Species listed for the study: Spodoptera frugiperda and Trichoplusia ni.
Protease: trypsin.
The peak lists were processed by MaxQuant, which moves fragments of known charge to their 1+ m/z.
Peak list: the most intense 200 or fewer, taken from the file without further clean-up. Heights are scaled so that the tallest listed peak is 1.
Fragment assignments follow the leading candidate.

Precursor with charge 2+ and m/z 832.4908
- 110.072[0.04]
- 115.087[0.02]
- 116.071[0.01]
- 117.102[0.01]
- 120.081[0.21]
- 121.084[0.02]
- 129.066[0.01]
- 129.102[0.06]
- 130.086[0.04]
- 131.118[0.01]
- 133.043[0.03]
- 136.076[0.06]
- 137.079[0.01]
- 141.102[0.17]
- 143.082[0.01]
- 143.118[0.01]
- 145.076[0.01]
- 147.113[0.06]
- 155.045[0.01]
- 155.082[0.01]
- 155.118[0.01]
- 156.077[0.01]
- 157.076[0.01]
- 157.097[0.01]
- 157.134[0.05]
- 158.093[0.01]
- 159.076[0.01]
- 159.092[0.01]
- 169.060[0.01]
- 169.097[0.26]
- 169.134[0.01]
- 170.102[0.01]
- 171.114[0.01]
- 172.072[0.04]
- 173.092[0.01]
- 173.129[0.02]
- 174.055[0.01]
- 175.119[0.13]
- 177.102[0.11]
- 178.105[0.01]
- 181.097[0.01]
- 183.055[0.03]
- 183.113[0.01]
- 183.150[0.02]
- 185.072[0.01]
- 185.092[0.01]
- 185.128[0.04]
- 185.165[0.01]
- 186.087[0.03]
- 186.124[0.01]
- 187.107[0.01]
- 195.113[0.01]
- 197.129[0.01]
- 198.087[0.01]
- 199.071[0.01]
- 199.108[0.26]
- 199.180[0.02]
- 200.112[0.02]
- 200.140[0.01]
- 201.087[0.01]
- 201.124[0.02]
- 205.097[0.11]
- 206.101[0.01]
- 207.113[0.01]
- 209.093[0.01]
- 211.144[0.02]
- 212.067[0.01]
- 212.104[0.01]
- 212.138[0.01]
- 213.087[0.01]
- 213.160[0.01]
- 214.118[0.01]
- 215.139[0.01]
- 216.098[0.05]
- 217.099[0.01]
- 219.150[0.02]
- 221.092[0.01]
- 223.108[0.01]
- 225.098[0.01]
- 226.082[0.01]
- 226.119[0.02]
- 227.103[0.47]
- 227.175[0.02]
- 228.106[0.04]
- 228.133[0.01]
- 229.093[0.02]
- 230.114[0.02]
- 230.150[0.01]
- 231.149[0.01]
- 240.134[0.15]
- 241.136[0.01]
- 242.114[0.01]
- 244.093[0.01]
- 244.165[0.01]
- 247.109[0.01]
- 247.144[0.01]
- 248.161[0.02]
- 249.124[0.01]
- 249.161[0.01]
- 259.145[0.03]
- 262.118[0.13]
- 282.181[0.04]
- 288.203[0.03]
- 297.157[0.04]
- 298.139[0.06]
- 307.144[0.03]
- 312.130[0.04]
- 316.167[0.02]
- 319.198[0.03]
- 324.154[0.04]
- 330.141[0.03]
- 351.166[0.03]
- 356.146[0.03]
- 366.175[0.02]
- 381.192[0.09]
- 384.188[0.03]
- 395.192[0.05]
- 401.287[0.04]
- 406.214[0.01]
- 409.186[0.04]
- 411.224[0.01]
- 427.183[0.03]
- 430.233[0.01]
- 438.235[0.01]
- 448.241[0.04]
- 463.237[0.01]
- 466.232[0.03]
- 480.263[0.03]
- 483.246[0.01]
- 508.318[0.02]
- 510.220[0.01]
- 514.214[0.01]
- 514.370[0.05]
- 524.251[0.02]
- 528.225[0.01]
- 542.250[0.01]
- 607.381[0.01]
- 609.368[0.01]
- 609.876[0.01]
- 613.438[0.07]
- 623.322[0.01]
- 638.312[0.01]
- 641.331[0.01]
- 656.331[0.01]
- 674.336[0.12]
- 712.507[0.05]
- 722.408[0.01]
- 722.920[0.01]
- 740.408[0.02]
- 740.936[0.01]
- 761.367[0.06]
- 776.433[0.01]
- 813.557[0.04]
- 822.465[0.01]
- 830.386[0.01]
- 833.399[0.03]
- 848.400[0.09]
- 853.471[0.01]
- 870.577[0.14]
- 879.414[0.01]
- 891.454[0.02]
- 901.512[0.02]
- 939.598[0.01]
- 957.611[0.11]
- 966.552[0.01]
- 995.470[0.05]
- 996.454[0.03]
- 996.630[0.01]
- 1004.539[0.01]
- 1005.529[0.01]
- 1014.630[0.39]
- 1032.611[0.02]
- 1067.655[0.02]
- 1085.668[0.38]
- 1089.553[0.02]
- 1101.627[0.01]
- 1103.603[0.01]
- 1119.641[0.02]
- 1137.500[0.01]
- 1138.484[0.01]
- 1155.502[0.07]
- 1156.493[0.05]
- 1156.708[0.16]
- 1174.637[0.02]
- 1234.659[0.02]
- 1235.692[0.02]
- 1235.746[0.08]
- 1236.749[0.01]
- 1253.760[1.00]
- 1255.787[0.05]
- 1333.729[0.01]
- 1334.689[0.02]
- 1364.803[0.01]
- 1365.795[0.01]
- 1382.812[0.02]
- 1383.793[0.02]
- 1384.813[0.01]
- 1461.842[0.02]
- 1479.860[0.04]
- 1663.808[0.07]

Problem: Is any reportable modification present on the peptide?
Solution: Modifications to report: none.

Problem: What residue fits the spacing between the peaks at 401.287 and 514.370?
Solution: Gap of 113.083 observed, consistent with residue mass 113.084 for leucine or isoleucine (L/I).

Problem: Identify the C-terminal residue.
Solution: Arginine (R).

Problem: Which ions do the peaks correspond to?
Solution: 175.12 (y1 +R), 288.20 (y2 +I), 401.29 (y3 +L), 514.37 (y4 +L), 613.44 (y5 +V), 712.51 (y6 +V), 813.56 (y7 +T), 870.58 (y8 +G), 957.61 (y9 +S), 1014.63 (y10 +G), 1085.67 (y11 +A), 1156.71 (y12 +A), 1253.76 (y13 +P), 1382.81 (y14 +E), 1479.86 (y15 +P), 185.13 (b2 +LA), 282.18 (b3 +P), 411.22 (b4 +E), 158.09 (y1-NH3), 939.60 (y9-H2O), 1067.66 (y11-H2O), 1235.75 (y13-H2O), 1461.84 (y15-H2O), 157.13 (a2), 115.09 (internal AA-CO), 129.07 (internal AG), 141.10 (internal AP-CO), 143.08 (internal AA), 159.08 (internal GT), 169.10 (internal AP), 173.13 (internal TV-CO), 183.11 (internal TV-H2O), 185.17 (internal VL-CO), 198.09 (internal AGS-H2O), 199.11 (internal PE-CO), 199.18 (internal LL-CO), 201.12 (internal TV), 209.09 (internal PE-H2O), 213.16 (internal VL), 216.10 (internal AGS), 227.10 (internal PE), 227.18 (internal LL), 240.13 (internal PAA), 297.16 (internal PAAG), 298.14 (internal APE), 324.15 (internal PEP), 384.19 (internal PAAGS), 395.19 (internal APEP), 466.23 (internal PEPAA), 170.10 (internal AP isotope), 200.11 (internal PE-CO isotope), 217.10 (internal AGS isotope), 228.11 (internal PE isotope), 241.14 (internal PAA isotope), 1236.75 (y13-H2O isotope)

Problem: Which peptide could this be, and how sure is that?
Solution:
#1 LAPEPAAGSGTVVLLIR [near certain]

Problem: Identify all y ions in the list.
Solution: y1, y2, y3, y4, y5, y6, y7, y8, y9, y10, y11, y12, y13, y14 and y15.

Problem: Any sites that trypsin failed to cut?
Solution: There are none.

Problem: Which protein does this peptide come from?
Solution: FAS-associated factor 2 (LOC118271838, A0A9R0ELJ1, Spodoptera frugiperda), residues 350 to 366 (shared; other genes: 1).

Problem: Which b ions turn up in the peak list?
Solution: b2, b3 and b4.